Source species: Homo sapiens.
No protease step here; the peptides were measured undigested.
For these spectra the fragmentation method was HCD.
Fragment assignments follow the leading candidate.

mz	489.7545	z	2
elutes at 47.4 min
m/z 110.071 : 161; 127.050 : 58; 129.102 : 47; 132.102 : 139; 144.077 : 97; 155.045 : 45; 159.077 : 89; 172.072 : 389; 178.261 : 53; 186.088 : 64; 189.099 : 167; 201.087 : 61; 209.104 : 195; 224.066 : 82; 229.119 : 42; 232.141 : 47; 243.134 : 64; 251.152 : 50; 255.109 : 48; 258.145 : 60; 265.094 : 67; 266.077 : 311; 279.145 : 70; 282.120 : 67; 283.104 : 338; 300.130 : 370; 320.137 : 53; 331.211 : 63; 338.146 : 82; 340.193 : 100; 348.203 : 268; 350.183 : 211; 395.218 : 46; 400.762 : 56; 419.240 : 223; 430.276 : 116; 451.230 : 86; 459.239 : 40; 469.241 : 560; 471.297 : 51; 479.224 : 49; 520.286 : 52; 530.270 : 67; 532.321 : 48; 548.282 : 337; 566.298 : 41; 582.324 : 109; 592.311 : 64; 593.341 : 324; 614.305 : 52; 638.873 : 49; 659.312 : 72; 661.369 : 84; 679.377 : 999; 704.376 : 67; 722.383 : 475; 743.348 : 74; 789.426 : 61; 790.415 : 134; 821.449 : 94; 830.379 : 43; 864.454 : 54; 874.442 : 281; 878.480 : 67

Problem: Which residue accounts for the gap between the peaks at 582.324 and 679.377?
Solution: The gap comes to 97.053. The residue that fits is proline (P), residue mass 97.053.

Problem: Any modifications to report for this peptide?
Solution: No.

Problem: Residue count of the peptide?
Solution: Peptide length = 9 residues.

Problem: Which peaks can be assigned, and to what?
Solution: 132.102: y1 +L; 469.241: y4 +HAE; 582.324: y5 +I; 679.377: y6 +P; 340.193: y6²⁺; 864.454: y8 +GQ; 172.072: b2 +NG; 300.130: b3 +Q; 243.134: y2-H2O; 451.230: y4-H2O; 661.369: y6-H2O; 789.426: y7-H2O; 790.415: y7-NH3; 395.218: y7-H2O²⁺; 155.045: b2-NH3; 282.120: b3-H2O; 283.104: b3-NH3; 830.379: b8-NH3; 144.077: a2; 186.088: internal-GQ; 201.087: internal-AE; 209.104: internal-HA; 251.152: internal-IH; 320.137: internal-HAE-H2O; 338.146: internal-HAE; 348.203: internal-PIH; 419.240: internal-PIHA; 548.282: internal-PIHAE; 110.071: imm H

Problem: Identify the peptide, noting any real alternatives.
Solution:
1. NGQPIHAEL, probability 99%